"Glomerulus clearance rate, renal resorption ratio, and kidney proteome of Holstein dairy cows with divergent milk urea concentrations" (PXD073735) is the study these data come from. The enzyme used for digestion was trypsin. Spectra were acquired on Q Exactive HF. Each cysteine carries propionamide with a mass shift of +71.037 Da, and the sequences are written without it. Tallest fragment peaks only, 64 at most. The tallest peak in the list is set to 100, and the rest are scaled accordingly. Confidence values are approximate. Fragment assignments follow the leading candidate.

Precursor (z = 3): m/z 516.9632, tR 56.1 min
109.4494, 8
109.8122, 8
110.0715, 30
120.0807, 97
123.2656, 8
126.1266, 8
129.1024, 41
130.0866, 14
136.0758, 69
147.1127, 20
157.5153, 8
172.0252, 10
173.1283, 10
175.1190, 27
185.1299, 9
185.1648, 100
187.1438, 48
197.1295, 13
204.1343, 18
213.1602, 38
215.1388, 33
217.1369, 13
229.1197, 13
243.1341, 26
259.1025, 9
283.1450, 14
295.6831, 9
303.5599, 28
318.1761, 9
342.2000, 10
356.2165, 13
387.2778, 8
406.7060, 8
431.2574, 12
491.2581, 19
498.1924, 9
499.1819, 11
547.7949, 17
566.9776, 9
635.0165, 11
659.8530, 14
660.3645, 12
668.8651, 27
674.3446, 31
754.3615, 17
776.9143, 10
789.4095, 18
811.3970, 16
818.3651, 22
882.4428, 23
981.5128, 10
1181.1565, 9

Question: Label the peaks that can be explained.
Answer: H immonium = 110.07 | y1-H2O = 129.10 | y1-NH3 = 130.09 | y1 = 147.11 | a2 = 185.16 | y2 = 204.13 | b2 = 213.16 | y3 = 318.18 | b3 = 342.20 | internal-ELL = 356.22 | y4 = 431.26 | y10²⁺ = 491.26 | y11²⁺ = 547.79 | y13-H2O²⁺ = 659.85 | y13²⁺ = 668.87 | y7 = 674.34 | y8 = 811.40 | y9 = 882.44 | y10 = 981.51

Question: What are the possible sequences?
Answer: LVELLVAHGADLNGK, 0.99

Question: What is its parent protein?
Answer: Protein phosphatase 1 regulatory subunit 16A (PPP1R16A, A0AAA9U0L6), residues 354 to 368.

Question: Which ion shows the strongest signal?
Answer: m/z 185.1648 = a2; the first 2 residues (LV), charge 1+, minus CO.

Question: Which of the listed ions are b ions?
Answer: b2 and b3.

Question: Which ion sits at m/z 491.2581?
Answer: m/z 491.2581 corresponds to y10²⁺, i.e. the last 10 residues (VAHGADLNGK), charge 2+.